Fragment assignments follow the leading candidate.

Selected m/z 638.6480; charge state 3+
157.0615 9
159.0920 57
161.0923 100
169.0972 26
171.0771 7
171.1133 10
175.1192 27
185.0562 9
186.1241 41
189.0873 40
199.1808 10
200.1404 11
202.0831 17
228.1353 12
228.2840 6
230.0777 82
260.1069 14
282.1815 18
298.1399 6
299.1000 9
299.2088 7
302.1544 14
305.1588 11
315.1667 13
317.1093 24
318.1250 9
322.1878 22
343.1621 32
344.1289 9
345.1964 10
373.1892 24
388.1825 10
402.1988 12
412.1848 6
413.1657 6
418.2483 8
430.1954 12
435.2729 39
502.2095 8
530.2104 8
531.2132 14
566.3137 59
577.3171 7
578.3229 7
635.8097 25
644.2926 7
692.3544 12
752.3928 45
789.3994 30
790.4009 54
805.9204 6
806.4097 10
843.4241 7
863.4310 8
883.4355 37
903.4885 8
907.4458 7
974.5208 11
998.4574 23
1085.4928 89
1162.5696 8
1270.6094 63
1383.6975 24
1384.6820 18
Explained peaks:
175.1192  y1 +R
322.1878  y2 +F
435.2729  y3 +I
566.3137  y4 +M
752.3928  y5 +W
883.4355  y6 +M
998.4574  y7 +D
1085.4928  y8 +S
1384.6820  y10 +IK(+58.01)
806.4097  y12++ +NI
863.4310  y13++ +N
189.0873  b2 +TS
305.1588  y2-NH3
418.2483  y3-NH3
171.0771  b2-H2O
161.0923  a2
200.1404  internal-NI-CO
202.0831  internal-SN
228.1353  internal-NI
318.1250  internal-MW
159.0920  immonium W
Peptide candidates:
#1 TSNNIIK(+58.01)SDMWMIFR: 70%
Neutral mass: 1912.922 Da

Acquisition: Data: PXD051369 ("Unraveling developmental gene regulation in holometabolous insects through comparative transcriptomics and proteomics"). Sample source (organism): Bombyx mori. The sample: material: whole animal; time: egg, freshly laid (white); stage: egg. Proteins were subjected to digestion with trypsin. Tandem mass spectra were obtained on Orbitrap Exploris 480 by means of HCD fragmentation.